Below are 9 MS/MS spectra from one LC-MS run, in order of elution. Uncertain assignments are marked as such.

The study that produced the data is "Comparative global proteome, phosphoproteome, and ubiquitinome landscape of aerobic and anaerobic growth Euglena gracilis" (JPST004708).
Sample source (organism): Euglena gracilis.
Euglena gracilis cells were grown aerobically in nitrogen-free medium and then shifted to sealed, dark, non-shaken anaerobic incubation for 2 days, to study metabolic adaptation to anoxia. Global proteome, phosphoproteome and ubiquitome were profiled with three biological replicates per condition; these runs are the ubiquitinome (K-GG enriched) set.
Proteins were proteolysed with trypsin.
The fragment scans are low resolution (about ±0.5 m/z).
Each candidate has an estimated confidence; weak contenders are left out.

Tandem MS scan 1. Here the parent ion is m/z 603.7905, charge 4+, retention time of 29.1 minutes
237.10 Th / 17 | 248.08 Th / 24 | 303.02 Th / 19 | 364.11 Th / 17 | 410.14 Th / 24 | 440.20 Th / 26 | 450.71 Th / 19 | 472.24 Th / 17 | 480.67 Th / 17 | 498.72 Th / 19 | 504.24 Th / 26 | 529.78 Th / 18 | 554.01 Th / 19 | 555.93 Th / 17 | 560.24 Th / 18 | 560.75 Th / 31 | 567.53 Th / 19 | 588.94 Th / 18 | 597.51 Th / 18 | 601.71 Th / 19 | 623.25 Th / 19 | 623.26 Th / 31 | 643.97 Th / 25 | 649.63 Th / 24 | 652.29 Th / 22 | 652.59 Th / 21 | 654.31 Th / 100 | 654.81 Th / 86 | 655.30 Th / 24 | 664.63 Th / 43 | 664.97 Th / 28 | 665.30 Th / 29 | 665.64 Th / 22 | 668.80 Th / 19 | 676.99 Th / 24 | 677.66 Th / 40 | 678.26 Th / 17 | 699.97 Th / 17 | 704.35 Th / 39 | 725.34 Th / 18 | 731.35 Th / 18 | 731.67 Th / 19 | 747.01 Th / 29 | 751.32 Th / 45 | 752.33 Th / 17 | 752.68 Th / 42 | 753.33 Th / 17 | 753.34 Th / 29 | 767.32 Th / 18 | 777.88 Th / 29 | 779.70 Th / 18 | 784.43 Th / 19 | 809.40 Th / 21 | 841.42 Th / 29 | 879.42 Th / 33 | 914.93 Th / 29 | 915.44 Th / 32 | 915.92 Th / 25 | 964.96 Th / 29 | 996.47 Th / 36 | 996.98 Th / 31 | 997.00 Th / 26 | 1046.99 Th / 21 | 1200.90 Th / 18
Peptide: GVYTYM[Oxidation]QFVWNKKQSDVM[Oxidation]R (confidence 0.99)
Formula: C108H162N28O31S2; Precursor neutral mass: 2411.133 Da
Interpreted peaks: {"y7^2": 440.20, "b14^3": 597.51, "y5": 623.26, "y10^2": 654.31, "y15^3 or b16^3": 664.63, "y11^2": 704.35, "b6": 731.35, "y6": 751.32, "y6 M+1": 752.33, "y17^3": 752.68, "b12^2": 767.32, "y12^2": 777.88, "y13^2 or b7-H2O": 841.42, "y7": 879.42, "y14^2": 915.44, "y15^2 or b16^2": 996.47, "y16^2": 1046.99}

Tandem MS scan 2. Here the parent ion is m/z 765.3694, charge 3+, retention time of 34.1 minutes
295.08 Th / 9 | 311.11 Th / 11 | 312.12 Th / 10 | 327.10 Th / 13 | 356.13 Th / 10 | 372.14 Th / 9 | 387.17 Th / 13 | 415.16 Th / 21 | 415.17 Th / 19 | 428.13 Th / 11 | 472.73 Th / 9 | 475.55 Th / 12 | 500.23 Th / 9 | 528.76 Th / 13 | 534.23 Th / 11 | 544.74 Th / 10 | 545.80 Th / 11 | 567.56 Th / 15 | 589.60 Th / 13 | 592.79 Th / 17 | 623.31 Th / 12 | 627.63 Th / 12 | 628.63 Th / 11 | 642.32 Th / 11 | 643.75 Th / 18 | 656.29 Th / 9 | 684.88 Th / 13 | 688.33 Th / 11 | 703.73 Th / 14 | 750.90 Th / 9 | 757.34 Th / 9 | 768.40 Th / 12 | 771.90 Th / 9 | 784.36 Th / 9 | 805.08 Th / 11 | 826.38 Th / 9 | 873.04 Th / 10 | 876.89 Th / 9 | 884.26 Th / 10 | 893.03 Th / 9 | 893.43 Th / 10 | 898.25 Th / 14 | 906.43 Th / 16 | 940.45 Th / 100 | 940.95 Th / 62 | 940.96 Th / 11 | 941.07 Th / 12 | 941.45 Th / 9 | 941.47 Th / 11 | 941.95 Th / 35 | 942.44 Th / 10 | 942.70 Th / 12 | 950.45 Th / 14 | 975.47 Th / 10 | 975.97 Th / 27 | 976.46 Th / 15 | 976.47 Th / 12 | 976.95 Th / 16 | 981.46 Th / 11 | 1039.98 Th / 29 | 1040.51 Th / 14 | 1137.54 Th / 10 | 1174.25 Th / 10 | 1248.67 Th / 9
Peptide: SQQAPGSAVSLMYSQAGVHYGR (confidence 0.90)
Formula: C98H152N30O32S; Precursor neutral mass: 2293.086 Da
Interpreted peaks: {"b3-NH3": 327.10, "b4": 415.16, "b7": 656.29, "y6": 688.33, "b15^2": 768.40, "y14^2": 784.36, "b9": 826.38, "y18^2": 940.45, "b19-H2O^2 or b19-NH3^2": 941.95, "b19^2": 950.45, "y19^2": 975.97, "y20^2": 1039.98, "y10": 1137.54}

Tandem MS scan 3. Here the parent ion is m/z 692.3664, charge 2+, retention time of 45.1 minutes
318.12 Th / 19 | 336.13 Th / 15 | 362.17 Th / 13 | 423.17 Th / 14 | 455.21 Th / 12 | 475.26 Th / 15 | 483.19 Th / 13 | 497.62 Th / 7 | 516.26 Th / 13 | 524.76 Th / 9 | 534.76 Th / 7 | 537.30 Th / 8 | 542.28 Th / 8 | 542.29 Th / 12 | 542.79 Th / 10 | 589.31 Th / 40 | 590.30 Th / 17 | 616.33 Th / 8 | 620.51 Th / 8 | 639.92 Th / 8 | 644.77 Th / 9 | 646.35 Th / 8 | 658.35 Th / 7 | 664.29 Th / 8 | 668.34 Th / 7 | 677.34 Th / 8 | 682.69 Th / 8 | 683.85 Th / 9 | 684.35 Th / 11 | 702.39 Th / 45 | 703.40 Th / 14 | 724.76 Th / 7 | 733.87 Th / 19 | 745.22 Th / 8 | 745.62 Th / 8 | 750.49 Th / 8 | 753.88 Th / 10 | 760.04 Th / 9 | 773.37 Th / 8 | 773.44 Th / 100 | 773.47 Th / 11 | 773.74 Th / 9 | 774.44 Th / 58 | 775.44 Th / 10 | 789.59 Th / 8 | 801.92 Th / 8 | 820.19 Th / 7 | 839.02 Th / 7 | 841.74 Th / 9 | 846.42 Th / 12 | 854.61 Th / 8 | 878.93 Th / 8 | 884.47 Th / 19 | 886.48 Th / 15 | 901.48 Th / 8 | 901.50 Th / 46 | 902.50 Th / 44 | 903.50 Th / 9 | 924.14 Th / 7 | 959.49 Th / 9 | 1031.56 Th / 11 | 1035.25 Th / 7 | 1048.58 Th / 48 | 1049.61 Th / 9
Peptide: TSFFQALNINTK (confidence 0.99)
Formula: C63H98N16O19; Precursor neutral mass: 1382.718 Da
Interpreted peaks: {"b3-H2O": 318.12, "b3": 336.13, "y3": 362.17, "a4": 455.21, "y4": 475.26, "b4": 483.19, "y9^2": 524.76, "y5": 589.31, "y5 M+1": 590.30, "b6-H2O": 664.29, "y6": 702.39, "y6 M+1": 703.40, "y7": 773.44, "y8-NH3": 884.47, "y8": 901.50, "y9-NH3": 1031.56, "y9": 1048.58, "y9 M+1": 1049.61}

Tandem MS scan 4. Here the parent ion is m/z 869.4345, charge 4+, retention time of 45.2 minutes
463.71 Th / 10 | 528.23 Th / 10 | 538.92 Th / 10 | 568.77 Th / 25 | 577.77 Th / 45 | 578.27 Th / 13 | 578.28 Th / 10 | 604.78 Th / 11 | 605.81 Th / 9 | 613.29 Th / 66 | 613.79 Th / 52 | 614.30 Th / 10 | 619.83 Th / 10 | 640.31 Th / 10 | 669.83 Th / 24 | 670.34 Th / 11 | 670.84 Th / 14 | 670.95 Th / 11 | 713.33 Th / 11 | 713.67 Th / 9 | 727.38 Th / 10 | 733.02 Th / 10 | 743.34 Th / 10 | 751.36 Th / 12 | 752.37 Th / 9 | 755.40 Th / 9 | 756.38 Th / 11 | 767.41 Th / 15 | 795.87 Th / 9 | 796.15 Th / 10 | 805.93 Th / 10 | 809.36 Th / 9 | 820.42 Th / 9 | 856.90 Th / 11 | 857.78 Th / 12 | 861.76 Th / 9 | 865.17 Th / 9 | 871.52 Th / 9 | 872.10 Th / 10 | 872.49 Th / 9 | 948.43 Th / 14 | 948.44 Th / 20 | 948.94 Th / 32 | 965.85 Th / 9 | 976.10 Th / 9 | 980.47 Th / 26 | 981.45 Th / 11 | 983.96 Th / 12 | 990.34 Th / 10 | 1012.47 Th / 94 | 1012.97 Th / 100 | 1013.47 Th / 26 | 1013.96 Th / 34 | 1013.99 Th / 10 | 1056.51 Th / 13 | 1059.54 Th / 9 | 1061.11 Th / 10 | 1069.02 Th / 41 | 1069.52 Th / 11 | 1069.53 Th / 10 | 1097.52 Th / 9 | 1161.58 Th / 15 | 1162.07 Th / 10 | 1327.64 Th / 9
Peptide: ETEVKPGQWVAILGAC[Carbamidomethyl]GGLGHVGVQYAKAM[Oxidation]GM[Oxidation]K (confidence 0.90)
Formula: C152H244N42O45S3; Precursor neutral mass: 3473.709 Da
Interpreted peaks: {"b9^2": 528.23, "b10^2": 577.77, "b11^2": 613.29, "y21^3 or a7": 713.33, "parent-H2O^4": 865.17, "y18^2": 948.94, "y19^2 or b19^2": 983.96, "y20^2 or b20^2": 1012.47, "y9": 1059.54, "y21^2": 1069.02}

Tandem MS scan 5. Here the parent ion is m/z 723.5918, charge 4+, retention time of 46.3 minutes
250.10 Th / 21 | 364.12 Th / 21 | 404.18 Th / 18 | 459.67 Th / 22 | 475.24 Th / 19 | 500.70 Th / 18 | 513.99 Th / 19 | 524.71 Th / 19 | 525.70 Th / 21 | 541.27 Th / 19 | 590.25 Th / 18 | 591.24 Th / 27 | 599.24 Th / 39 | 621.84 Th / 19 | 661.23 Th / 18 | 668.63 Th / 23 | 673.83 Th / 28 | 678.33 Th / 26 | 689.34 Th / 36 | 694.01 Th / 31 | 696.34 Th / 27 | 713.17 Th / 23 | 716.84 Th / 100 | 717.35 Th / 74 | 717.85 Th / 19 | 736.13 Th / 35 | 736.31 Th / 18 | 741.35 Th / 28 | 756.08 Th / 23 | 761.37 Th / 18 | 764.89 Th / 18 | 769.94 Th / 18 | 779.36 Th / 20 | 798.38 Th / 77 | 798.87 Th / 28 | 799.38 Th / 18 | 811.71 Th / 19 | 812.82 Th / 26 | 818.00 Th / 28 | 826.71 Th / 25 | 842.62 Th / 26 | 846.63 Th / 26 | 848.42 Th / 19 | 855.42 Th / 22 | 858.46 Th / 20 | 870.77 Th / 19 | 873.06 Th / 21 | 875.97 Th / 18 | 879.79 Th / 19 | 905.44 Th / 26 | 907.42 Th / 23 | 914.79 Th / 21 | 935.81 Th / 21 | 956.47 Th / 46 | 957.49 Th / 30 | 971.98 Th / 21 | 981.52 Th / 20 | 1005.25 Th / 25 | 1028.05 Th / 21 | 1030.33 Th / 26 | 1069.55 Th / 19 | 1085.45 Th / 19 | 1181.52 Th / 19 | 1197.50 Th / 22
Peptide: AKEFDDQFTDVYSTYTAYAFKAPGR (confidence 0.90)
Formula: C133H187N31O42; Precursor neutral mass: 2890.338 Da
Interpreted peaks: {"b5": 591.24, "b10^2": 599.24, "y12^2": 673.83, "b6-NH3": 689.34, "y13^2": 716.84, "y14^2": 798.38, "y15^2": 848.42, "y16^2": 905.44, "b8": 981.52, "b10": 1197.50}

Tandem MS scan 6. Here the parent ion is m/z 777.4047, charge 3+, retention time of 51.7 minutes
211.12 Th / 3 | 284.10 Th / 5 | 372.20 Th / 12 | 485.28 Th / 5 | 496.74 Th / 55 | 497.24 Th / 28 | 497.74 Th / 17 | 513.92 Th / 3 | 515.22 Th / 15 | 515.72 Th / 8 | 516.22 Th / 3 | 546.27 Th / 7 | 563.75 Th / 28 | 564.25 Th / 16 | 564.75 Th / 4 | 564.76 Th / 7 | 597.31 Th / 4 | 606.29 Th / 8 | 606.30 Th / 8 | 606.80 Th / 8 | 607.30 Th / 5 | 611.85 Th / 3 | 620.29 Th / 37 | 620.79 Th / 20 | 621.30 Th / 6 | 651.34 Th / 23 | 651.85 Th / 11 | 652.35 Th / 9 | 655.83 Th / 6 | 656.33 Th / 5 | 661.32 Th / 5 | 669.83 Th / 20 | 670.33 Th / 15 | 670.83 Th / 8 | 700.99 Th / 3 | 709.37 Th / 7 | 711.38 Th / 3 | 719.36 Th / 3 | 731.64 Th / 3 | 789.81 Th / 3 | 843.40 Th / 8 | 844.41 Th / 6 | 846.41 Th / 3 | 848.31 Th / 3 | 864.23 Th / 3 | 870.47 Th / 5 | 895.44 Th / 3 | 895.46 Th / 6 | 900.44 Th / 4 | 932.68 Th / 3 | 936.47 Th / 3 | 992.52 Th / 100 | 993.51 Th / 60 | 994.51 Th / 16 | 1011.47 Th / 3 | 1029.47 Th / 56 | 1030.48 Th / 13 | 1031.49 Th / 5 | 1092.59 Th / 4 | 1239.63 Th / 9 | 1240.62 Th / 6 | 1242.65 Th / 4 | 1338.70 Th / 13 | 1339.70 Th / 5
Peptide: EERDVLTGEPLVPWSSAFGLK (confidence 0.90)
Formula: C106H164N26O33; Precursor neutral mass: 2329.192 Da
Interpreted peaks: {"y9^2": 496.74, "b9^2": 515.22, "y10^2": 546.27, "b10^2": 563.75, "b11^2": 620.29, "y12^2": 651.34, "b12^2": 669.83, "y7": 709.37, "b7": 843.40, "y8": 895.46, "b8": 900.44, "y9": 992.52, "y9 M+1": 993.51, "b9-H2O": 1011.47, "b9": 1029.47, "b9 M+1": 1030.48, "b11": 1239.63, "b11 M+1": 1240.62, "b12": 1338.70, "b12 M+1": 1339.70}

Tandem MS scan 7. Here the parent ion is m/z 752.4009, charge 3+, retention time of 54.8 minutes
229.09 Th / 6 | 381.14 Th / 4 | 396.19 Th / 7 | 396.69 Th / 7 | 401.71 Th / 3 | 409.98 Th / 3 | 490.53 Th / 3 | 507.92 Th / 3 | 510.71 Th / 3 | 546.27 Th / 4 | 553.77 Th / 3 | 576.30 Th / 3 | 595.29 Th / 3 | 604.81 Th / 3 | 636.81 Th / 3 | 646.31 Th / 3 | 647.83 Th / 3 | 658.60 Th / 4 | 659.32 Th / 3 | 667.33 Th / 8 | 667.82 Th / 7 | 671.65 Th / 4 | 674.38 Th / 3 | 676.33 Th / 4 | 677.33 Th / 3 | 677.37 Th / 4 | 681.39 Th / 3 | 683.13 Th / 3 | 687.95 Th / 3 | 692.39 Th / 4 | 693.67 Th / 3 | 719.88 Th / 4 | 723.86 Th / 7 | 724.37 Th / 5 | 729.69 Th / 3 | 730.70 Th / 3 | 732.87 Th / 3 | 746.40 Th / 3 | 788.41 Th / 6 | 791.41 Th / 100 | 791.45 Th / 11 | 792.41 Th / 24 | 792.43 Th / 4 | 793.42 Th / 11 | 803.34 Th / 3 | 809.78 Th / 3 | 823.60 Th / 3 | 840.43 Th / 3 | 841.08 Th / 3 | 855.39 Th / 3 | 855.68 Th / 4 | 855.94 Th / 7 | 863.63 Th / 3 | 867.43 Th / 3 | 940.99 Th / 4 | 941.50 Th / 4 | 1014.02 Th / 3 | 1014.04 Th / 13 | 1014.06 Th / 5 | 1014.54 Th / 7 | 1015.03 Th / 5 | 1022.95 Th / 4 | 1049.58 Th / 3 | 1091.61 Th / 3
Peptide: VEFGLK[GG]LFESSIPVDSVFK (confidence 0.99)
Formula: C106H163N23O31; Precursor neutral mass: 2254.181 Da
Interpreted peaks: {"b2": 229.09, "b5": 546.27, "y5": 595.29, "b11-H2O^2": 667.33, "b12^2": 732.87, "b6": 788.41, "y7": 791.41, "y17^2": 1014.04}

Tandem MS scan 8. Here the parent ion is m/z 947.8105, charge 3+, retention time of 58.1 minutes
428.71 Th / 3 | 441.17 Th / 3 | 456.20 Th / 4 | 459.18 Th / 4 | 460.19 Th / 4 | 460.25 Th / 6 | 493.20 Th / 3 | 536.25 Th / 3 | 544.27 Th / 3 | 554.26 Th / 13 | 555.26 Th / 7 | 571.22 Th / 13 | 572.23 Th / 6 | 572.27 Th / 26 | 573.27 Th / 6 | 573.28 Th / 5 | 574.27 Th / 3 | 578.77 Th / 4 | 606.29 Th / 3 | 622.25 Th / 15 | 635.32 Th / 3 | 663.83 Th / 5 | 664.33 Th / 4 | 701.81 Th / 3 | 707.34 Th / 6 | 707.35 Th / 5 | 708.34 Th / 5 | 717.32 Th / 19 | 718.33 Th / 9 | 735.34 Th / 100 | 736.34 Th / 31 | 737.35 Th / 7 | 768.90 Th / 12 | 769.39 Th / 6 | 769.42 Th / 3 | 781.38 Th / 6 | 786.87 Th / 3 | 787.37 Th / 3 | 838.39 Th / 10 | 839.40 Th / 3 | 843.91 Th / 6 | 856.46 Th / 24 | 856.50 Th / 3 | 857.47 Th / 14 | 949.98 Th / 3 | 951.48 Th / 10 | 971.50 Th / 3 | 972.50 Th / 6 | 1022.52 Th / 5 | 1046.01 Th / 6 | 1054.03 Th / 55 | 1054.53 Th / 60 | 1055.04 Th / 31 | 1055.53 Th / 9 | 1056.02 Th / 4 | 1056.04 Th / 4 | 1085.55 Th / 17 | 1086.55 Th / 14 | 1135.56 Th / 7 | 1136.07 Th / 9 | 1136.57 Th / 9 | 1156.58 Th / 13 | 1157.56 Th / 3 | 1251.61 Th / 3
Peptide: ELDTLYPGGPFDPLGLANDPDALAELK (confidence 0.90)
Formula: C129H197N29O43; Precursor neutral mass: 2840.410 Da
Interpreted peaks: {"y8^2": 428.71, "b4-H2O": 441.17, "b4": 459.18, "y4": 460.25, "b5-H2O": 554.26, "b5": 572.27, "y11^2": 578.77, "y12^2": 635.32, "y13^2": 663.83, "b13^2": 701.81, "a6": 707.35, "b6-H2O": 717.32, "b6-H2O M+1": 718.33, "b6": 735.34, "b6 M+1": 736.34, "y15^2": 768.90, "b15^2": 786.87, "y8-H2O": 838.39, "y8": 856.46, "y9": 971.50, "y21^2": 1054.53, "y10": 1085.55, "y10 M+1": 1086.55, "y22^2": 1136.07, "y11": 1156.58, "y11 M+1": 1157.56, "y12-H2O": 1251.61}

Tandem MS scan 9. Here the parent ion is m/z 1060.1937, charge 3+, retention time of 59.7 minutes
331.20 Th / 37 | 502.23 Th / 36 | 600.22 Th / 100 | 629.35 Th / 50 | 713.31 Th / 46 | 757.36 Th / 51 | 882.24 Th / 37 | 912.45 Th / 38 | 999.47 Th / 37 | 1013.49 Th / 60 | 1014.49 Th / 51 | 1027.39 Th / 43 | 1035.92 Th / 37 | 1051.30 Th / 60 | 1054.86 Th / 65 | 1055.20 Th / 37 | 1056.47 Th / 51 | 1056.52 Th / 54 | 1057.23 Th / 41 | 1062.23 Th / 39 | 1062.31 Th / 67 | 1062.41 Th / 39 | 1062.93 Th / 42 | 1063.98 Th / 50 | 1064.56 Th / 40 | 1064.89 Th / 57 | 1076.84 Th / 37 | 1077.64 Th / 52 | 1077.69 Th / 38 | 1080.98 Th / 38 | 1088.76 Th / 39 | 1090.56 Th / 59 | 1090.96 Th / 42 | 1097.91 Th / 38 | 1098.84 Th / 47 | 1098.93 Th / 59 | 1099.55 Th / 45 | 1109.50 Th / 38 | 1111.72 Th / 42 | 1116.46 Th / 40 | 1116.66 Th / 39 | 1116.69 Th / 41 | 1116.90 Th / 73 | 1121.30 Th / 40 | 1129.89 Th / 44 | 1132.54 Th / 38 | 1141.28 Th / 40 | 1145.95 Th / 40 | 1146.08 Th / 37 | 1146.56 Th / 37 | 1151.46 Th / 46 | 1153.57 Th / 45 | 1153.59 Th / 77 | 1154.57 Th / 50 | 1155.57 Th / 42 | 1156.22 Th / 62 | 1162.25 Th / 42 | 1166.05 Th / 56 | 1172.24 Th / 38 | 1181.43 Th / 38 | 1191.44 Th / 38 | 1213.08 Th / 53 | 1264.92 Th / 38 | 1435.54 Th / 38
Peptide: LAPDFILEGNWDAALGDNLSKDTYDLIAK (confidence 0.60)
Precursor neutral mass: 3177.559 Da
Interpreted peaks: {"y3": 331.20, "b14^2": 757.36, "b19^2": 1013.49, "y19^2": 1055.20, "b21^2": 1121.30, "y10": 1153.59, "y10 M+1": 1154.57}